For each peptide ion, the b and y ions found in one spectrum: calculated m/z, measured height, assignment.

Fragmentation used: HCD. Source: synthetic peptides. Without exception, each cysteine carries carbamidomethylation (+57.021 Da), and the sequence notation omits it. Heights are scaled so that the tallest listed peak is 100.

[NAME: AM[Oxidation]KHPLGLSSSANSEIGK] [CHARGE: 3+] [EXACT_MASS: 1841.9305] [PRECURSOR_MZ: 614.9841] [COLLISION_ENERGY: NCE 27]
[147.1128, 9] [y1]
[204.1343, 45] [y2]
[219.0798, 18] [b2]
[317.2183, 36] [y3]
[347.6889, 36] [b6^2+]
[376.1996, 27] [b7^2+]
[403.2061, 9] [y8^2+]
[432.7416, 100] [b8^2+]
[446.7222, 18] [y9^2+]
[476.2577, 73] [b9^2+]
[484.2337, 9] [b4]
[490.2382, 18] [y10^2+]
[519.7737, 36] [b10^2+]
[533.2930, 27] [y5]
[563.2897, 36] [b11^2+]
[598.8082, 27] [b12^2+]
[647.3359, 73] [y6]
[655.8297, 9] [b13^2+]
[680.3594, 55] [y14^2+]
[694.3705, 18] [b6]
[718.3730, 73] [y7]
[748.8888, 9] [y15^2+]
[751.3920, 9] [b7]
[763.8670, 27] [b15^2+]
[805.4050, 91] [y8]
[812.9363, 27] [y16^2+]
[820.4091, 27] [b16^2+]
[864.4760, 36] [b8]
[892.4371, 91] [y9]
[951.5081, 18] [b9]
[979.4691, 91] [y10]
[1149.5746, 36] [y12]

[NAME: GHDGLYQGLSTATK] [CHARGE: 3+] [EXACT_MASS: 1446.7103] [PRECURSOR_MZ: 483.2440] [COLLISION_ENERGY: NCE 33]
[147.1128, 16] [y1]
[195.0876, 16] [b2]
[248.1605, 33] [y2]
[310.1146, 12] [b3]
[310.6843, 2] [y6^2+]
[319.1976, 24] [y3]
[322.1454, 7] [b6^2+]
[367.1360, 21] [b4]
[414.6854, 3] [b8^2+]
[420.2453, 24] [y4]
[471.2274, 4] [b9^2+]
[480.2201, 100] [b5]
[507.2773, 79] [y5]
[620.3614, 19] [y6]
[643.2834, 49] [b6]
[677.3828, 100] [y7]
[771.3420, 3] [b7]
[805.4414, 8] [y8]
[828.3635, 19] [b8]
[941.4476, 2] [b9]

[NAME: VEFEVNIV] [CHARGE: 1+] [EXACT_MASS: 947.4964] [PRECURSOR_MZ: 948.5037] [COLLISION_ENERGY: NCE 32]
[229.1183, 100] [b2]
[231.1703, 8] [y2]
[376.1867, 86] [b3]
[505.2293, 73] [b4]
[604.2977, 18] [b5]
[718.3406, 12] [b6]
[831.4247, 10] [b7]

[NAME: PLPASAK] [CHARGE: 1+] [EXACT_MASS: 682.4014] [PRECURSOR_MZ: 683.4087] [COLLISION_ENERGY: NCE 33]
[147.1128, 4] [y1]
[211.1441, 9] [b2]
[218.1499, 3] [y2]
[305.1819, 13] [y3]
[308.1969, 4] [b3]
[376.2191, 3] [y4]
[379.2340, 4] [b4]
[466.2660, 3] [b5]
[473.2718, 100] [y5]
[537.3031, 3] [b6]
[586.3559, 7] [y6]

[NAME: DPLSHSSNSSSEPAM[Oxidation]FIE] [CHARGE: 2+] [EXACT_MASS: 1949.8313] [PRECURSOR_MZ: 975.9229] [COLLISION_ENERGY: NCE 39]
[148.0604, 26] [y1]
[213.0870, 30] [b2]
[261.1445, 33] [y2]
[326.1711, 27] [b3]
[413.2031, 26] [b4]
[463.2041, 100] [b9^2+]
[550.2620, 46] [b5]
[555.2483, 7] [y4]
[614.7574, 4] [b12^2+]
[637.2940, 41] [b6]
[663.2839, 10] [b13^2+]
[698.8024, 9] [b14^2+]
[723.3382, 31] [y6]
[724.3260, 21] [b7]
[838.3690, 31] [b8]
[925.4010, 27] [b9]
[1012.4330, 17] [b10]
[1099.4651, 17] [b11]
[1113.4769, 20] [y10]
[1228.5077, 46] [b12]

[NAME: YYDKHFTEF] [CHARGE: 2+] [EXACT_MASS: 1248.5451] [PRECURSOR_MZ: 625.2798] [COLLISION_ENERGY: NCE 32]
[166.0863, 100] [y1]
[295.1288, 12] [y2]
[327.1339, 27] [b2]
[396.1765, 13] [y3]
[442.1609, 16] [b3]
[462.2165, 10] [y7^2+]
[478.2191, 29] [b7^2+]
[542.7404, 48] [b8^2+]
[543.2449, 34] [y4]
[543.7482, 43] [y8^2+]
[680.3038, 52] [y5]
[707.3148, 16] [b5]
[808.3988, 41] [y6]
[854.3832, 42] [b6]
[923.4258, 85] [y7]
[955.4308, 24] [b7]
[1084.4734, 12] [b8]
[1086.4891, 34] [y8]

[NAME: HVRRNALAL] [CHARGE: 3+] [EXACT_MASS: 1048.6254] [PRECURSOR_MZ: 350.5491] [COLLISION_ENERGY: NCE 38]
[132.1019, 71] [y1]
[203.1390, 12] [y2]
[237.1346, 14] [b2]
[275.1721, 12] [b4^2+]
[332.1935, 100] [b5^2+]
[367.7121, 93] [b6^2+]
[393.2357, 12] [b3]
[424.2541, 25] [b7^2+]
[549.3369, 3] [b4]
[663.3798, 3] [b5]
[734.4169, 6] [b6]
[847.5009, 3] [b7]

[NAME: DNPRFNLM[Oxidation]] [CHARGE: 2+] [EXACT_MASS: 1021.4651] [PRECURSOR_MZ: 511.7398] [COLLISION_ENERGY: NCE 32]
[166.0532, 100] [y1]
[230.0771, 22] [b2]
[279.1373, 22] [y2]
[393.1802, 1] [y3]
[397.2049, 6] [y6^2+]
[429.2169, 1] [b7^2+]
[483.2310, 8] [b4]
[630.2994, 8] [b5]
[696.3497, 4] [y5]
[744.3423, 36] [b6]
[793.4025, 58] [y6]
[857.4265, 23] [b7]

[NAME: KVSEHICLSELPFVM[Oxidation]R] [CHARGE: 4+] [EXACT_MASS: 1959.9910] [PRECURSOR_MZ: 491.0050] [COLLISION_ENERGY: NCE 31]
[175.1190, 10] [y1]
[211.1150, 2] [y3^2+]
[228.1707, 2] [b2]
[322.1544, 9] [y2]
[333.1756, 100] [y5^2+]
[421.2228, 44] [y3]
[427.7131, 20] [b7^2+]
[484.2551, 22] [b8^2+]
[497.7549, 1] [y8^2+]
[514.2658, 1] [b13^3+]
[527.7711, 21] [b9^2+]
[568.2912, 53] [y4]
[581.3042, 9] [b5]
[592.2924, 65] [b10^2+]
[648.8345, 23] [b11^2+]
[665.3439, 64] [y5]
[694.3882, 11] [b6]
[697.3608, 2] [b12^2+]
[854.4189, 8] [b7]
[967.5030, 9] [b8]
[1054.5350, 2] [b9]
[1183.5776, 8] [b10]

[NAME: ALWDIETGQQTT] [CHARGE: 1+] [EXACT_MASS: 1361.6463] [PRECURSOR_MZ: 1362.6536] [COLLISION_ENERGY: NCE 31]
[185.1284, 14] [b2]
[221.1132, 3] [y2]
[349.1718, 10] [y3]
[371.2078, 11] [b3]
[486.2347, 100] [b4]
[599.3188, 38] [b5]
[635.2995, 17] [y6]
[728.3614, 30] [b6]
[764.3421, 10] [y7]
[829.4091, 20] [b7]
[886.4305, 9] [b8]
[1014.4891, 10] [b9]
[1142.5476, 9] [b10]

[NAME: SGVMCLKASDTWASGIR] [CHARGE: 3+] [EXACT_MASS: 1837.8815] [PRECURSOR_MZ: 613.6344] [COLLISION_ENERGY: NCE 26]
[145.0608, 2] [b2]
[175.1190, 7] [y1]
[244.1292, 28] [b3]
[345.1901, 9] [y6^2+]
[345.2245, 10] [y3]
[375.1697, 2] [b4]
[432.2565, 46] [y4]
[503.2936, 70] [y5]
[525.2413, 4] [b10^2+]
[575.7652, 12] [b11^2+]
[596.3094, 12] [y11^2+]
[652.8515, 14] [y12^2+]
[668.8049, 7] [b12^2+]
[689.3729, 29] [y6]
[704.3234, 2] [b13^2+]
[732.8668, 53] [y13^2+]
[776.3793, 8] [b7]
[790.4206, 9] [y7]
[798.3871, 100] [y14^2+]
[847.9213, 12] [y15^2+]
[876.4320, 9] [y16^2+]
[905.4476, 7] [y8]
[992.4796, 4] [y9]
[1049.4755, 6] [b10]
[1063.5167, 12] [y10]
[1150.5231, 19] [b11]

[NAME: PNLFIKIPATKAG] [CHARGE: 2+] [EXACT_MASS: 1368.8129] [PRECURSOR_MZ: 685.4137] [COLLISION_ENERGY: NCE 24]
[212.1030, 60] [b2]
[325.1870, 60] [b3]
[472.2554, 40] [b4]
[544.3090, 60] [y6]
[585.3395, 20] [b5]
[612.3792, 80] [b11^2+]
[647.8977, 100] [b12^2+]
[657.3930, 20] [y7]
[785.4880, 20] [y8]
[826.5186, 40] [b7]
[898.5720, 20] [y9]
[1045.6405, 20] [y10]

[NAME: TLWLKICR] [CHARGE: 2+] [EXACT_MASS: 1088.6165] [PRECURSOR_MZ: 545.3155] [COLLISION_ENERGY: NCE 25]
[175.1190, 3] [y1]
[215.1390, 15] [b2]
[335.1496, 4] [y2]
[345.2100, 1] [y5^2+]
[401.2183, 19] [b3]
[438.2496, 100] [y6^2+]
[448.2337, 16] [y3]
[494.7917, 8] [y7^2+]
[514.3024, 7] [b4]
[576.3286, 30] [y4]
[689.4127, 29] [y5]
[755.4814, 2] [b6]
[875.4920, 32] [y6]